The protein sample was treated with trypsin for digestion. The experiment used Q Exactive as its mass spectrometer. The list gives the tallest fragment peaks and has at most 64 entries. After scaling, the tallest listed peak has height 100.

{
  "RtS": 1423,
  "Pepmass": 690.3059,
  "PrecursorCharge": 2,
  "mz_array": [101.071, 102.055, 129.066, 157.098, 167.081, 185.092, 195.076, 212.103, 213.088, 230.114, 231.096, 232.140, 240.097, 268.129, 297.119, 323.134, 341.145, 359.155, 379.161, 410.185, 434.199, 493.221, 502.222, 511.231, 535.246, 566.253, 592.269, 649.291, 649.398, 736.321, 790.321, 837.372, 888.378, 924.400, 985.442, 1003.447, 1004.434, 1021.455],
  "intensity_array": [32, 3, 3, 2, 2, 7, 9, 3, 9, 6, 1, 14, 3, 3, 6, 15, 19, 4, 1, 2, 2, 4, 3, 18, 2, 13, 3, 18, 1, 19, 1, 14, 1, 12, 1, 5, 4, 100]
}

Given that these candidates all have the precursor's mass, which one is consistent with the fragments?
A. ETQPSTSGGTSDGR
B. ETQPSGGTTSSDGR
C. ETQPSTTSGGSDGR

The answer is A, ETQPSTSGGTSDGR. Totals of matched b and y ions: 12 for A, 8 for B and 9 for C.

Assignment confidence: secure
Explained peaks:
| m/z | ion |
|---|---|
| 101.071 | imm(Q) |
| 102.055 | a1 |
| 157.098 | internal PS-CO |
| 167.081 | internal PS-H2O |
| 185.092 | internal PS |
| 212.103 | internal TQ-H2O |
| 213.088 | b2-H2O |
| 230.114 | internal TQ |
| 231.096 | b2 |
| 232.140 | y2 |
| 341.145 | b3-H2O |
| 359.155 | b3 |
| 410.185 | y9-H2O²⁺ |
| 434.199 | y4 |
| 502.222 | y11-H2O²⁺ |
| 511.231 | y11²⁺ |
| 535.246 | y5 |
| 566.253 | y12-H2O²⁺ |
| 592.269 | y6 |
| 649.291 | y7 |
| 736.321 | y8 |
| 837.372 | y9 |
| 924.400 | y10 |
| 1003.447 | y11-H2O |
| 1004.434 | y11-NH3 |
| 1021.455 | y11 |